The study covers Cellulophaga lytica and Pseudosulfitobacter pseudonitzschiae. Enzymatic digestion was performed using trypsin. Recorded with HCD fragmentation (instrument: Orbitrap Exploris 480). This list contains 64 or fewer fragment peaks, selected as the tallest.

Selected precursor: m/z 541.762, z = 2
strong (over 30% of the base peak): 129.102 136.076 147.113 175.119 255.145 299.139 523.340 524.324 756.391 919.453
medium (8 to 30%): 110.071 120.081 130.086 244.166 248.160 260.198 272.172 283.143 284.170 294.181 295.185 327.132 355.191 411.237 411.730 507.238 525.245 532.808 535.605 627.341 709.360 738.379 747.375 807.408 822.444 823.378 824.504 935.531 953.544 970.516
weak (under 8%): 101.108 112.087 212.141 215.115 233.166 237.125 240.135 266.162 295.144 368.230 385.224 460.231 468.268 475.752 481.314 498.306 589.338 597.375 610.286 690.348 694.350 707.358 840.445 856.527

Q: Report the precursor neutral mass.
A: 1081.509 Da, calculated as (m/z − 1.00728) × 2.

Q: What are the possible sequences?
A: YYEELTHK
Conf.: 99%

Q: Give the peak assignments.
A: 136.076: Imm-Y; 129.102: y(1)-H2O; 299.139: a(2); 756.391: y(6); 147.113: y(1); 919.453: y(7); 627.341: y(5); 130.086: y(1)-NH3; 738.379: y(6)-H2O; 110.071: Imm-H; 284.170: y(2); 327.132: b(2); 498.306: y(4); 385.224: y(3); 101.108: Imm-K; 460.231: y(7)(2+); 266.162: y(2)-H2O
Probable second peptide in the scan: KENISHLLK [z=2] - 260.198: y(2); 597.375: y(5); 709.360: b(6); 822.444: b(7); 824.504: y(7); 935.531: b(8); 953.544: y(8)